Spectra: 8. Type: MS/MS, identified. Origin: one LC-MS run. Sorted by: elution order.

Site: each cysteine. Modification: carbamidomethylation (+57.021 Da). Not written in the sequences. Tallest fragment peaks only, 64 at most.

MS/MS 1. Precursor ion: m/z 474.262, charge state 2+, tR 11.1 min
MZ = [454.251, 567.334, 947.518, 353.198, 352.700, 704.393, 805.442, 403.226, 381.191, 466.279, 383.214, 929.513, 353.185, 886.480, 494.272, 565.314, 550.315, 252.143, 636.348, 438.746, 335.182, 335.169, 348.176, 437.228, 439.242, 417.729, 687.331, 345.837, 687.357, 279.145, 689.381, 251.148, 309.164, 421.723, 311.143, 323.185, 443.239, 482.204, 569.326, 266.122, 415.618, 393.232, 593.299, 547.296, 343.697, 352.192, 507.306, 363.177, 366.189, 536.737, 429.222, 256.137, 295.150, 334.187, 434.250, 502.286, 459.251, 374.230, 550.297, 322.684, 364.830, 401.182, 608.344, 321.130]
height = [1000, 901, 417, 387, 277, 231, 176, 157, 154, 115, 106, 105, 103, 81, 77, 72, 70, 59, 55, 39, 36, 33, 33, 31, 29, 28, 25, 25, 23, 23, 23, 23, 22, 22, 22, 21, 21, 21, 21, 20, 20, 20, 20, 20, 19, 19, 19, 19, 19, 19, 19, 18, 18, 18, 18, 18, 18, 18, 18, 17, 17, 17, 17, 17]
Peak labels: y3 +AHR (383.214) | y4 +A (454.251) | y5 +L (567.334) | y6 +H (704.393) | y6++ (352.700) | y7 +T (805.442) | y7++ (403.226) | y8++ +A (438.746) | b4 (381.191) | b5 +L (494.272) | b6 +A (565.314) | b7 +A (636.348) | y2-NH3 (295.150) | y3-NH3 (366.189) | y4-NH3 (437.228) | y5-NH3 (550.315) | y6-NH3 (687.357) | b4-H2O (363.177) | b6-H2O (547.296) | a5 (466.279) | p (947.518) | int. HL (251.148)
Peptide call: AATHLAAHR
Match confidence: 99%

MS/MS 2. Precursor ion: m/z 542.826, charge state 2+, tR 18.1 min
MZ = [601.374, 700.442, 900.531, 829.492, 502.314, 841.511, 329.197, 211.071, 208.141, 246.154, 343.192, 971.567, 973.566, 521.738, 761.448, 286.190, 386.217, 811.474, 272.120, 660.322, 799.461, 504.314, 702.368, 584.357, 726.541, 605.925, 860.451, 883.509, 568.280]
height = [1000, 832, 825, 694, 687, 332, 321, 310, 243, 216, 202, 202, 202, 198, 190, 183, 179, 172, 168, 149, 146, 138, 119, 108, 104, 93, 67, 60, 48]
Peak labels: y4 (502.314) | y5 +V (601.374) | y6 +V (700.442) | y7 +E (829.492) | y8 +A (900.531) | y9 +A (971.567) | y2-NH3 (286.190) | y5-NH3 (584.357) | y7-H2O (811.474) | y8-NH3 (883.509)
Peptide call: IAAEVVAQKR
Match confidence: 99%

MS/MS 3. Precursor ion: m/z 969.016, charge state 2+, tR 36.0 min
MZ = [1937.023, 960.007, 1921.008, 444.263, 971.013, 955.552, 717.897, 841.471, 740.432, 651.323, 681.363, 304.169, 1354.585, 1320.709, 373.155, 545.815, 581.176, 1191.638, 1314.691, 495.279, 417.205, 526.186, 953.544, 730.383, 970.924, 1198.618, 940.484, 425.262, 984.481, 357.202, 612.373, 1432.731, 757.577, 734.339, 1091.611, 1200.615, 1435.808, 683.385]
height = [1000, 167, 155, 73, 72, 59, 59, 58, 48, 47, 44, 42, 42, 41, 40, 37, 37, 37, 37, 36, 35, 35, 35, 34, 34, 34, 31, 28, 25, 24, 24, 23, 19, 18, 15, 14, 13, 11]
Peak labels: y3 +HLR (425.262) | y8 (953.544) | y9++ +H (545.815) | y10 +T (1191.638) | y11 +E (1320.709) | b9 (984.481) | b11 +LT (1198.618) | b4-H2O (373.155) | p-H2O++ (960.007) | p (1937.023)
Peptide call: TASMILETHLTQVSHLR
Match confidence: 90%

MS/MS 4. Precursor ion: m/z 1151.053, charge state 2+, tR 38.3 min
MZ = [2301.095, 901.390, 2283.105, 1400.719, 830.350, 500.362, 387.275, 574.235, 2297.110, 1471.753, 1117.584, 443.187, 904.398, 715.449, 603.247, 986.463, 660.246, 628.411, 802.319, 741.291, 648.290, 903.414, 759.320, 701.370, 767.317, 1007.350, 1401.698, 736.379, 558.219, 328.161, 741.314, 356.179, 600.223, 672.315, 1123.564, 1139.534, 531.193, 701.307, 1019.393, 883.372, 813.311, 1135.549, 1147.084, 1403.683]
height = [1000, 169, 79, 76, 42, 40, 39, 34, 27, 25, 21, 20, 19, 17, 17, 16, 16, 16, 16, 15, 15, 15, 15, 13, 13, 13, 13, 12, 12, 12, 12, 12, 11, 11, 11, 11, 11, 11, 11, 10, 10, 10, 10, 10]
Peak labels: y3 +LVR (387.275) | y4 +L (500.362) | y6 +GA (628.411) | y7 +S (715.449) | y11 (1117.584) | y13 +PW (1400.719) | y14 +A (1471.753) | y14++ (736.379) | y19++ (986.463) | b5 (574.235) | b7 +GQ (759.320) | b8 +A (830.350) | b9 +A (901.390) | b7-H2O (741.314) | b8-NH3 (813.311) | b9-H2O (883.372) | p (2301.095) | int. GQAA (328.161)
Peptide call: VETEDGQAAPWDGETSGALLVR
Match confidence: 90%

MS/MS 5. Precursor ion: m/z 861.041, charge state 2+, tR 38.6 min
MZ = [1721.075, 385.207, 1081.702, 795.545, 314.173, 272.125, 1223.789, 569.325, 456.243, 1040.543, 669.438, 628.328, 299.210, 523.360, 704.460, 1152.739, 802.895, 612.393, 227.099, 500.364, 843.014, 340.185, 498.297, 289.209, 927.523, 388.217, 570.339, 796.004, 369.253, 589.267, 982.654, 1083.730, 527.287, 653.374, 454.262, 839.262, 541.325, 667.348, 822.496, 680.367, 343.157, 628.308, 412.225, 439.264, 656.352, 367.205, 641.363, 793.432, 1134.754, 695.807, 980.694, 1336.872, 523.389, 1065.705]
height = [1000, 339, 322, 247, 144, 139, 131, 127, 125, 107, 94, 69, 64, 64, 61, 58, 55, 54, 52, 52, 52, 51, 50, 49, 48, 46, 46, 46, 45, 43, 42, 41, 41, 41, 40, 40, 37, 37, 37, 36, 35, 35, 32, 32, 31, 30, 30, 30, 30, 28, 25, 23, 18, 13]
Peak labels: y4 (500.364) | y7 +PVV (795.545) | y10 +TGK (1081.702) | y11 +A (1152.739) | y12 +A (1223.789) | y12++ (612.393) | y13 +I (1336.872) | y14++ +A (704.460) | b3 +LAE (314.173) | b4 +A (385.207) | b5 +I (498.297) | b6 +A (569.325) | y11-H2O (1134.754) | p (1721.075) | int. AEA (272.125)
Peptide call: LAEAIAATGKPVVVLLR
Match confidence: 90%

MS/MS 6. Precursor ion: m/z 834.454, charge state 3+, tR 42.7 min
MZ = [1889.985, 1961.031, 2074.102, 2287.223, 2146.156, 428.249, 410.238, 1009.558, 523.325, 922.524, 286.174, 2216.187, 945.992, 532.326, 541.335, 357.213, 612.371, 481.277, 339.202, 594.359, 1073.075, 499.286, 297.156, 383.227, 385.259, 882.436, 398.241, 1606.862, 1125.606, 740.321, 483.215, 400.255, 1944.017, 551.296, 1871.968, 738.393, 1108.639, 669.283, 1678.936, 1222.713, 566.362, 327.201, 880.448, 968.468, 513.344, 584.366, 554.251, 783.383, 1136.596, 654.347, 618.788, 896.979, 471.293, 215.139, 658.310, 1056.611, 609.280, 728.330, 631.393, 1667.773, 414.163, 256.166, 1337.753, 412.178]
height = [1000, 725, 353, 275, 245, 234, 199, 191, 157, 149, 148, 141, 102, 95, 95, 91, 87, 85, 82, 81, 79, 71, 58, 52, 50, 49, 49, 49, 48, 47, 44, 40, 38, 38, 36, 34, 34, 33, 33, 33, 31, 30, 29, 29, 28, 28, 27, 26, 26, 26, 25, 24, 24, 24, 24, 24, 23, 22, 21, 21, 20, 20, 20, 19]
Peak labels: y3 +PLR (385.259) | y4 +F (532.326) | y5 +V (631.393) | y8 +PGH (922.524) | y9 +S (1009.558) | y10 +V (1108.639) | y15 (1606.862) | y17++ +DA (896.979) | y18 +P (1889.985) | y19 +A (1961.031) | y20 +I (2074.102) | y21++ +A (1073.075) | y22 +A (2216.187) | y23 +A (2287.223) | b2 +TI (215.139) | b3 +A (286.174) | b4 +A (357.213) | b5 +A (428.249) | b6 +I (541.335) | b7 +A (612.371) | y18-H2O (1871.968) | y19-NH3 (1944.017) | b4-H2O (339.202) | b5-H2O (410.238) | b6-H2O (523.325) | b7-H2O (594.359) | a5 (400.255) | a6 (513.344) | int. IAA (256.166) | int. IAAA (327.201)
Peptide call: TIAAAIAPDAQAADLVSPGHVFPLR
Match confidence: 99%

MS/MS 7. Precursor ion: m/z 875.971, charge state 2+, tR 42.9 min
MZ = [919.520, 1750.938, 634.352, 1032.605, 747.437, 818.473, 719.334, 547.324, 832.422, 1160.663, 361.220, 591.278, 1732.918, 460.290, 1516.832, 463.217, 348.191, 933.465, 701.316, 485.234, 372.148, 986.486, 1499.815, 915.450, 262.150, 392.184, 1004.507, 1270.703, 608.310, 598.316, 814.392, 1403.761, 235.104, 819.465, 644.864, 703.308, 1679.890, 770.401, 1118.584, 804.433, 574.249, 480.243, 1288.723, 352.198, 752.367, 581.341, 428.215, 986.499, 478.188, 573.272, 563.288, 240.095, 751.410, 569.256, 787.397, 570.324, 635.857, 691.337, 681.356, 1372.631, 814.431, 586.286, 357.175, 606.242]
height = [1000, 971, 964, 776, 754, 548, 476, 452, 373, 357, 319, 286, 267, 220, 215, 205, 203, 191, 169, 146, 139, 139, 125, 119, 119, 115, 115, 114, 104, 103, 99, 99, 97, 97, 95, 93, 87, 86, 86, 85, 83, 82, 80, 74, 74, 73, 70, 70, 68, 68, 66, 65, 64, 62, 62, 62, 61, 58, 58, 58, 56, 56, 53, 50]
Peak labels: y2 +SR (262.150) | y3 +V (361.220) | y4 +V (460.290) | y5 +S (547.324) | y6 +S (634.352) | y7 +L (747.437) | y8 +A (818.473) | y9 +T (919.520) | y10 +L (1032.605) | y11 +Q (1160.663) | y12 +Q (1288.723) | y12++ (644.864) | y13 +D (1403.761) | y14 +L (1516.832) | y15 +Y (1679.890) | b2 +AY (235.104) | b3 +L (348.191) | b4 +D (463.217) | b5 +Q (591.278) | b6 +Q (719.334) | b7 +L (832.422) | b8 +T (933.465) | b9 +A (1004.507) | y12-H2O (1270.703) | y12-H2O++ (635.857) | y14-NH3 (1499.815) | b5-H2O (573.272) | b5-NH3 (574.249) | b6-H2O (701.316) | b8-H2O (915.450) | b9-H2O (986.499) | a6 (691.337) | p (1750.938) | int. LDQ (357.175) | int. DQQ (372.148) | int. YLD (392.184) | int. LDQQ (485.234)
Peptide call: AYLDQQLTALSSVVSR
Match confidence: 99%

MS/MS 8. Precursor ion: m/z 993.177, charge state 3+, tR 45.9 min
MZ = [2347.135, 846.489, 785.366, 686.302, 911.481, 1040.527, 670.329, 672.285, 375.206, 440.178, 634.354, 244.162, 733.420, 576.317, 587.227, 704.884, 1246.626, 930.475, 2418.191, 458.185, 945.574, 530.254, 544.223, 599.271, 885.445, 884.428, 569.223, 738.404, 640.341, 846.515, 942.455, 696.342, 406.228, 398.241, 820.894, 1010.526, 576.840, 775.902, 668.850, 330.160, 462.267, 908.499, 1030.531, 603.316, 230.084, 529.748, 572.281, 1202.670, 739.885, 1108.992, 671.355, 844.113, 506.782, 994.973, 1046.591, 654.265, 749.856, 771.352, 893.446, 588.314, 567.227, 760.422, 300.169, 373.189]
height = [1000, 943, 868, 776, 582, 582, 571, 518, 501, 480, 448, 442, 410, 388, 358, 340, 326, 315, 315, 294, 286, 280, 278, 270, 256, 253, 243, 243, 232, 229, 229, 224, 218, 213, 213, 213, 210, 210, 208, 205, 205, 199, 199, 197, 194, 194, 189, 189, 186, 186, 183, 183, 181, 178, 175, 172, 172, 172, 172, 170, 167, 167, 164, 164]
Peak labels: y2 +PK (244.162) | y3 +M (375.206) | y8 (846.489) | y10 +SL (1046.591) | y14++ (704.884) | y16++ +AA (775.902) | b5 (544.223) | b6 +Q (672.285) | b7 +L (785.366) | b8 +V (884.428) | b10 +GV (1040.527) | y22-NH3++ (1010.526) | b6-H2O (654.265) | int. QLVG (398.241)
Peptide call: DEVAEQLVGVSAASAAASAFGSLSSALLMPK
Match confidence: 90%

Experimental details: Sample species: Caulobacter vibrioides NA1000. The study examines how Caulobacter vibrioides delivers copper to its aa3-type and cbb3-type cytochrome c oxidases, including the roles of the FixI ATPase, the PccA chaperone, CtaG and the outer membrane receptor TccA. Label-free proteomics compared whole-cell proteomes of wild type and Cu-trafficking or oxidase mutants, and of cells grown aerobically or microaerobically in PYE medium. Recorded for this sample: strain: NA1000; material: whole cells. Enzymatic digestion was performed using trypsin. The instrument was timsTOF Pro.